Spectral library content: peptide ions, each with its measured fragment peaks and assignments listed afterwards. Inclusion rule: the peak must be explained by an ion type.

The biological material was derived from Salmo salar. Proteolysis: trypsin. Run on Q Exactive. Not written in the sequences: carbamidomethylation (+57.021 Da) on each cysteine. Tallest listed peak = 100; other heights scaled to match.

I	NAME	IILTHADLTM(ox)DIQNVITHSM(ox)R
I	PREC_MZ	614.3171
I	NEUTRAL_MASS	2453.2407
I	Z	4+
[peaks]
1101.546 (5) y9+
1037.549 (17) y9-CH4SO+
998.458 (11) y17-H2O++
973.484 (13) y8+
909.488 (27) y8-CH4SO+
877.523 (6) b8+
795.444 (13) y7-CH4SO+
764.425 (24) b7+
760.374 (33) y6+
696.376 (47) y6-CH4SO+
668.349 (6) b12-H2O++
647.292 (40) y5+
546.244 (18) y4+
542.769 (10) y9-NH3++
482.247 (15) y4-CH4SO+
425.176 (12) int(THAD)
423.231 (6) int(LTHA)
409.183 (5) y3+
364.116 (5) int(TM(ox)D)
352.197 (16) int(LTH)
345.189 (6) y3-CH4SO+
334.186 (6) int(LTH-H2O)
324.127 (6) int(HAD)
227.175 (34) b2+
199.180 (100) a2+
175.119 (33) y1+
How sure: 99%